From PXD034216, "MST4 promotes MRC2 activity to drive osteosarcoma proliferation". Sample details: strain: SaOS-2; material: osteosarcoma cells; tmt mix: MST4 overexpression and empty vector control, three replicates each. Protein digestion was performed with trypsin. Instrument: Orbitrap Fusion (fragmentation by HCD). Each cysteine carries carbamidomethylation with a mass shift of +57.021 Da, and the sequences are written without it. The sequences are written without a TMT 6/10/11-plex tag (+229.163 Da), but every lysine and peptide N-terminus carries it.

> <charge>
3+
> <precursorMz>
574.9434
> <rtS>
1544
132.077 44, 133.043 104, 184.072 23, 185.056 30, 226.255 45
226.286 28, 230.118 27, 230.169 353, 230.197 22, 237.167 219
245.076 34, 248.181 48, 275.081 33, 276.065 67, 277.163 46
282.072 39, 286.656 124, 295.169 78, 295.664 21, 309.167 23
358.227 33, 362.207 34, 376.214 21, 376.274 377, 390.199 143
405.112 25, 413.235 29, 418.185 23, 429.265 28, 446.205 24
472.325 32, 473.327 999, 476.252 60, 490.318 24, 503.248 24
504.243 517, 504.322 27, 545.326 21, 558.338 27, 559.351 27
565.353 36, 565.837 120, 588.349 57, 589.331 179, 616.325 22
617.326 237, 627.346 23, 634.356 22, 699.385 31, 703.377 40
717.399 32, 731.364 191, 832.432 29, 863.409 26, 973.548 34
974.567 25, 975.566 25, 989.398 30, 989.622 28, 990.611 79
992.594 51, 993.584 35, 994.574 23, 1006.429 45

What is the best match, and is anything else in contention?
CNINCDEDPK (confidence 99%)

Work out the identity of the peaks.
imm. C(cam) (133.043) | cleaved tag (230.169) | y_2^2 (237.167) | int DE (245.076) | int NC (275.081) | int CD (276.065) | a_1 (362.207) | y_1 (376.274) | b_1 (390.199) | y_2 (473.327) | a_2 (476.252) | b_2 (504.243) | y_3 (588.349) | a_3 (589.331) | b_3 (617.326) | y_4-H2O (699.385) | a_4 (703.377) | y_4 (717.399) | b_4 (731.364) | b_6-NH3 (989.398) | b_6 (1006.429)

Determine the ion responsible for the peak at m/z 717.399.
The identity of the m/z 717.399 peak is y_4: the last 4 residues (EDPK), charge 1+.

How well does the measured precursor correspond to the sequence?
From the calculated m/z, 574.9446, an error of -2.0 ppm follows.

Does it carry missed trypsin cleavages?
Missed cleavages: none.

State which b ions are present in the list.
b1, b2, b3, b4 and b6.